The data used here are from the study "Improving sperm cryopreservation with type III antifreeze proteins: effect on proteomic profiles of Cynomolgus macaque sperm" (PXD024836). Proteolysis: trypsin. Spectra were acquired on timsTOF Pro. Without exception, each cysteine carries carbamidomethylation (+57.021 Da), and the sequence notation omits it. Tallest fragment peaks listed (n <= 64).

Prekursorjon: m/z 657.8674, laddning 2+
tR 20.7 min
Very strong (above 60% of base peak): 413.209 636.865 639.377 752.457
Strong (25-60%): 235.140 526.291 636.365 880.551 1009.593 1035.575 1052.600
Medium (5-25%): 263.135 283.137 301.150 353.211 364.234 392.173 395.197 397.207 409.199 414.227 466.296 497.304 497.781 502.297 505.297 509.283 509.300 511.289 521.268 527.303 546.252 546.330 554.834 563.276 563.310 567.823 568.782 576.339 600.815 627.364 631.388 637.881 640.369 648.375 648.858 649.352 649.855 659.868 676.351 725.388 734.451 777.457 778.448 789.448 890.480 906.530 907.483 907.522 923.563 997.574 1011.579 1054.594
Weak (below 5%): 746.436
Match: YVEK[+43.0058]IIIHEK, 90%
Elemental formula: C61H99N15O17
Explained intensity: 57%
Order not shown by the fragments: H8-K10
Ion assignments: 413.21 is y3, 526.29 is y4, 639.38 is y5, 752.46 is y6, 923.56 is y7, 1052.60 is y8, 576.34 is y9++, 263.14 is b2, 392.17 is b3, 563.28 is b4, 676.35 is b5, 789.45 is b6, 395.20 is y3-H2O, 734.45 is y6-H2O, 906.53 is y7-NH3, 1035.58 is y8-NH3, 567.82 is y9-NH3++, 546.25 is b4-NH3, 511.29 is b8-H2O++, 235.14 is a2, 648.86 is precursor-H2O++, 649.35 is precursor-NH3++, 283.14 is internal-EK[+43.0058]-H2O, 301.15 is internal-EK[+43.0058], 649.86 is precursor-NH3++ iso1